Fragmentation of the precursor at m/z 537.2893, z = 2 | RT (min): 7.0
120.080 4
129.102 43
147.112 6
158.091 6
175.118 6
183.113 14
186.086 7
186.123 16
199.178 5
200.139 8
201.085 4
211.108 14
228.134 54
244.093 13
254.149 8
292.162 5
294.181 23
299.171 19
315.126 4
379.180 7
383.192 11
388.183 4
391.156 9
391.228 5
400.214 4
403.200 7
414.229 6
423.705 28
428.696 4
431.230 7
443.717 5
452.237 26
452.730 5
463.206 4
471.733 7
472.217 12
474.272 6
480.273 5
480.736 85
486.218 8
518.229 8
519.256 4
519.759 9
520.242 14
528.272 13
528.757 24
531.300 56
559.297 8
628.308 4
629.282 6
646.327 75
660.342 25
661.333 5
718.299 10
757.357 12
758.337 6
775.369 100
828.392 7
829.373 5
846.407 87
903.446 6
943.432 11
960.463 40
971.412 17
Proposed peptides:
#1 IGKDTQNAAR: 99%
Elemental formula: C43H76N16O16; Calculated monoisotopic mass: 1072.5625 Da; Backbone bonds with an ion: 7 of 9; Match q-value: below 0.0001; From protein: F0F1-type ATP synthase delta subunit-like protein (Amuc_0509, B2UNX7); Stretches of unproven order: N7-A9
Assignments:
- y1, 175.118
- y4, 431.230
- y5, 559.297
- y6, 660.342
- y7, 775.369
- y7^2+, 388.183
- y8, 903.446
- y8^2+, 452.237
- y9, 960.463
- y9^2+, 480.736
- b4, 414.229
- y1-NH3, 158.091
- y7-H2O, 757.357
- y7-NH3, 758.337
- y7-H2O^2+, 379.180
- y8-NH3^2+, 443.717
- y9-H2O^2+, 471.733
- p-H2O^2+, 528.272

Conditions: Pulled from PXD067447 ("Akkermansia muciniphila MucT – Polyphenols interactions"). The origin of the sample is Akkermansia muciniphila ATCC BAA-835. Conditions of this sample: strain: MucT (ATCC BAA-835); material: cells; medium: basal medium; treatment: vehicle control; time: 21 h. The digestion used trypsin. The instrument was Orbitrap Exploris 480, and the fragmentation method was HCD.